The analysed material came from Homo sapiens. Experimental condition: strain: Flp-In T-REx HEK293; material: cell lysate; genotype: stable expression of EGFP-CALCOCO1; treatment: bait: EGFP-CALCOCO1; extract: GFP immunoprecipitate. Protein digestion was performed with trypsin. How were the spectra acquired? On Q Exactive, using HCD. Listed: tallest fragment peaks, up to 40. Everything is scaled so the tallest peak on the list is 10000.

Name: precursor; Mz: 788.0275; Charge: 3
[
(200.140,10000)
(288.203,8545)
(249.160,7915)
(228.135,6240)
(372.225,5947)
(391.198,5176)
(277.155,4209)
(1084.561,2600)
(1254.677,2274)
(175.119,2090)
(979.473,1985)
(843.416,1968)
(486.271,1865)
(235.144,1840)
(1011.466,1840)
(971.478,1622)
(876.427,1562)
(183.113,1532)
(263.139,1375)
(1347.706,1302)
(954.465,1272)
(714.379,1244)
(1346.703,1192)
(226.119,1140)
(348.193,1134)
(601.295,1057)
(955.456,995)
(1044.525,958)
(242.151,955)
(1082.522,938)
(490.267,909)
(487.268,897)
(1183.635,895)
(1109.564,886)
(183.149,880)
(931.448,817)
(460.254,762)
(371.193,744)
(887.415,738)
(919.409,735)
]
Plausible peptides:
  YLALDEADRM[Oxidation]IDM[Oxidation]GFEGDIR (fairly high)
Mods: oxidation on M10 and oxidation on M13 | Mass error: -0.4 ppm | Protein: Probable ATP-dependent RNA helicase DDX41 (DDX41, Q9UJV9) | Species: Homo sapiens | Precursor neutral mass: 2361.061 Da | Stretches of unproven order: Y1-L2, L4-E16, G17-D18
Matched peaks: 175.119 -> y1; 249.160 -> a2; 277.155 -> b2; 288.203 -> y2; 348.193 -> b3; 460.254 -> y4; 876.427 -> y8-CH4SO